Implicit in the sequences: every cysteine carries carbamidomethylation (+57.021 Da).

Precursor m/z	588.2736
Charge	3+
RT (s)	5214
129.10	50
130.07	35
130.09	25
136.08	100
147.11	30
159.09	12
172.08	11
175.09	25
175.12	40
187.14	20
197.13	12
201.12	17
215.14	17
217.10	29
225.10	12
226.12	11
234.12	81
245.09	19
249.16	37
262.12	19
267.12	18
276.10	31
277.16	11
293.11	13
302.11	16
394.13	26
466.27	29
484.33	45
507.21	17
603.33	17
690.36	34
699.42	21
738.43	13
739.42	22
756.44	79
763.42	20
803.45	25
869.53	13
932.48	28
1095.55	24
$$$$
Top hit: NFSGMMYEISHYGVK
Match confidence: 99%
Mods: none
Theoretical neutral mass: 1761.7855 Da
Precursor error: +7.7 ppm
Intensity explained: 46%
Bonds covered: 8 of 14
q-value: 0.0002
Protein: Serine hydroxymethyltransferase (glyA, A0A2C9CE24)
Position in protein: 130-144
Marked peaks:
136.08,immonium Y
234.12,a2
129.10,y1-18
690.36,y6
276.10,int. SGM
147.11,y1
466.27,y4
932.48,y8
803.45,y7
130.09,y1-17
1095.55,y9
245.09,b2-17
262.12,b2
603.33,y5

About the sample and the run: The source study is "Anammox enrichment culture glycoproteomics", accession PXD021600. The study's record names Candidatus Kuenenia stuttgartensis and Candidatus Brocadia sapporoensis. The sample was digested using trypsin. Tandem mass spectra were obtained on Q Exactive by means of HCD fragmentation.